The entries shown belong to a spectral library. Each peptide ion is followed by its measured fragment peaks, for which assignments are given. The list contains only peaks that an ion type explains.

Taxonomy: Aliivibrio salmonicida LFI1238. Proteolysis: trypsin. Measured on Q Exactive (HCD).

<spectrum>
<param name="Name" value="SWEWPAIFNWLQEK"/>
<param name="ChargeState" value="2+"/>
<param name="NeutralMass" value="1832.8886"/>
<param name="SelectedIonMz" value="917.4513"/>
<peak_mz>274.118 246.123 403.160 1245.662 159.091 169.097 964.488 129.102 1077.576 316.129 282.181 147.113 387.186 517.297 703.376 817.418 386.203 258.145 288.134 404.214 298.119 233.165 729.369 589.241 261.160 1148.601 1228.641 258.108 141.102 448.198 623.335 262.118 130.086</peak_mz>
<int>100 61 52 51 34 16 15 12 11 11 9 8 8 8 8 8 7 7 7 7 7 7 7 6 5 5 5 5 5 5 5 5 5</int>
<annotation>"b2" "a2" "b3" "y10" "Imm-W" "int. PA" "y7" "y1-H2O" "y8" "int. WE" "int. PAI" "y1" "y3-NH3" "y4" "y5" "y6" "y3-H2O" "y2-H2O" "int. WE-CO" "y3" "int. WE-H2O" "int. IF-CO" "int. PAIFNW" "b4" "int. IF" "y9" "y10-NH3" "int. QE" "int. PA-CO" "int. FNW" "y10²⁺" "int. FN" "y1-NH3"</annotation>
</spectrum>
Confidence: high, 99%

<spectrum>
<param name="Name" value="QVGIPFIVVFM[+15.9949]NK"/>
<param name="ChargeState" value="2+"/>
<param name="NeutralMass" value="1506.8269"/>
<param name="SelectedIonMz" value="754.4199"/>
<peak_mz>358.212 1110.601 555.259 866.479 654.327 1046.602 457.280 408.191 381.212 120.081 261.155 211.107 802.481 689.397 491.261 129.102 590.330 555.803 556.349 1013.549 268.129 344.193 703.419 147.113 949.550 523.806 625.334 285.155 244.129 130.086 391.164 394.179 538.234 493.247 346.212</peak_mz>
<int>100 78 69 64 64 58 52 37 37 36 33 30 29 29 29 26 24 23 20 17 15 12 11 8 8 8 7 7 6 5 5 5 5 5 5</int>
<annotation>"int. IPF" "y9" "y4" "y7" "y5" "y9-CH4SO" "int. PFIV" "y3" "b4-NH3" "Imm-F" "y2" "b2-NH3" "y7-CH4SO" "y6-CH4SO" "y4-CH4SO" "y1-H2O" "y5-CH4SO" "y9²⁺" "int. PFIVV" "y8" "b3-NH3" "y3-CH4SO" "int. PFIVVF" "y1" "y8-CH4SO" "y9-CH4SO²⁺" "b6-NH3" "b3" "y2-NH3" "y1-NH3" "y3-NH3" "int. VFM[+15.9949]" "y4-NH3" "int. VVFM[+15.9949]" "int. VVF"</annotation>
</spectrum>
Confidence: high, 99%

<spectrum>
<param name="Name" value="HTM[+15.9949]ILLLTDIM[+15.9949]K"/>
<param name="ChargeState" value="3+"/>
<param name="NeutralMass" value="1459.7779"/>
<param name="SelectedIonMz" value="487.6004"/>
<peak_mz>499.233 110.072 612.317 294.148 129.102 386.149 623.306 559.309 471.238 672.392 230.150 725.400 407.232 147.113 330.166 239.114 736.390 199.180 522.259 785.476 215.139 458.261 306.662 343.234 130.086 481.223 584.321 312.154 849.475 443.250 217.082 594.306 197.129 227.175 193.578 368.139 548.320 187.144 261.127 276.137</peak_mz>
<int>100 45 44 38 37 35 31 28 23 22 21 19 17 17 17 17 17 16 15 13 12 11 11 11 10 10 10 9 8 8 8 8 7 7 7 7 6 6 6 5</int>
<annotation>"b4" "Imm-H" "b5" "y2" "y1-H2O" "b3" "y5" "y5-CH4SO" "a4" "y6-CH4SO" "y2-CH4SO" "b6" "y3" "y1" "int. LTD" "b2" "y6" "int. IL-CO" "y4" "y7-CH4SO" "int. LT" "y4-CH4SO" "b5²⁺" "y3-CH4SO" "y1-NH3" "b4-H2O" "b10²⁺" "y5²⁺" "y7" "int. LLTD" "int. TD" "b5-H2O" "int. LT-H2O" "int. IL" "b3²⁺" "b3-H2O" "b5-CH4SO" "int. LT-CO" "int. M[+15.9949]I" "y2-H2O"</annotation>
</spectrum>
Confidence: high, 99%

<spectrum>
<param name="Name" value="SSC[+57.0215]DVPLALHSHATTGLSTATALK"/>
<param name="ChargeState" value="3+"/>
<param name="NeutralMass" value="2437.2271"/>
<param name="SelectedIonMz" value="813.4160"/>
<peak_mz>945.525 276.065 450.129 282.181 1358.729 375.133 317.091 937.022 363.097 521.202 432.118 1063.599 1134.638 175.071 260.197 936.520 1271.696 532.324 748.397 331.234 549.197 432.282 248.070 211.144 691.398 840.459 1495.786 531.187 395.265 183.149 995.062 962.552 861.505 335.102 1052.575 230.059 225.098 739.393 619.356 503.319 896.999 804.941</peak_mz>
<int>100 77 60 25 20 19 19 19 18 18 16 16 15 15 14 14 14 14 12 12 11 11 11 10 10 10 10 9 9 9 9 9 9 9 8 8 7 6 6 6 6 6</int>
<annotation>"y19²⁺" "int. C[+57.0215]D" "b4" "int. PLA" "y14" "int. C[+57.0215]DV" "b3-H2O" "y19-H2O²⁺+i" "int. SC[+57.0215]D" "a5" "b4-H2O" "y11" "y12" "b2" "y2" "y19-H2O²⁺" "y13" "int. PLALH" "y15²⁺" "y3" "b5" "y4" "int. SC[+57.0215]" "int. PL" "y7" "y17²⁺" "y15" "b5-H2O" "int. PLAL" "int. PL-CO" "y20²⁺" "y10" "y9" "b3" "y21²⁺" "int. SC[+57.0215]-H2O" "int. HS" "y15-H2O²⁺" "int. PLALHS" "y5" "y18²⁺" "y16²⁺"</annotation>
</spectrum>
Confidence: high, 99%

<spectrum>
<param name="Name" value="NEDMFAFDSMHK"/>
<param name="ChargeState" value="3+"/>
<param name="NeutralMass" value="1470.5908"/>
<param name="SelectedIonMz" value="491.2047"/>
<peak_mz>120.081 110.072 129.102 191.118 617.271 104.053 284.172 764.339 102.055 502.244 219.080 835.376 216.098 266.161 147.113 219.113 244.093 251.121 247.075 359.120 382.673 418.191 226.082 130.086 982.444 227.066 245.077 415.213 599.260 263.102 279.116 269.107</peak_mz>
<int>100 46 20 16 15 15 13 12 11 11 11 9 9 8 8 8 7 7 6 6 5 5 4 4 4 4 4 3 3 3 3 3</int>
<annotation>"Imm-F" "Imm-H" "y1-H2O" "int. FA-CO" "y5" "Imm-M" "y2" "y6" "Imm-E" "y4" "int. SM" "y7" "a2" "y2-H2O" "y1" "int. FA" "b2" "int. MF-CO" "int. DM" "b3" "y6²⁺" "y7²⁺" "b2-H2O" "y1-NH3" "y8" "b2-NH3" "int. ED" "y3" "y5-H2O" "int. FD" "int. MF" "int. MH"</annotation>
</spectrum>
Confidence: high, 99%